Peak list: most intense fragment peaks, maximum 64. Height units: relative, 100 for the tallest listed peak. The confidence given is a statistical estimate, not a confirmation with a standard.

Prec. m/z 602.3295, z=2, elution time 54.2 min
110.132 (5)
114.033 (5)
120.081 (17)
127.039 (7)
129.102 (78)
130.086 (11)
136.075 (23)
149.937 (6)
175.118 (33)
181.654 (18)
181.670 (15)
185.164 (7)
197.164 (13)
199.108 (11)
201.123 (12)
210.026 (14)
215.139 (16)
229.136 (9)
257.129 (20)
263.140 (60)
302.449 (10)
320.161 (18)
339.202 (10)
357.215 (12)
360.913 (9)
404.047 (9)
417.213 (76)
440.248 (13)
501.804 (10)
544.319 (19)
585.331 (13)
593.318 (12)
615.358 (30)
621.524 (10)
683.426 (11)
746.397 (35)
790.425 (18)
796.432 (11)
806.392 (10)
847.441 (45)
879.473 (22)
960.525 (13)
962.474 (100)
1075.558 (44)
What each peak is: 175.12 (y1) | 339.20 (b3-H2O) | 357.22 (b3) | 440.25 (b4-H2O) | 544.32 (y5) | 593.32 (precursor-H2O++) | 615.36 (y6) | 746.40 (y7) | 847.44 (y8) | 962.47 (y9) | 1075.56 (y10)
Peptide: KLDTMAANLAR 99%
PTMs: none
Molecular formula: C50H90N16O16S
Calculated mass: 1202.6441 Da
Backbone bonds with an ion: 7 of 10
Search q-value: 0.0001
Taxon: Mycobacterium tuberculosis
Order taken from the database: A7-A10

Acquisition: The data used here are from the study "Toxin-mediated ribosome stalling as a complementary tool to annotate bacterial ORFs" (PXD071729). Material from Mycobacterium tuberculosis H37Rv was analysed. Peptides were produced with trypsin as the protease. These spectra were measured on Orbitrap Eclipse.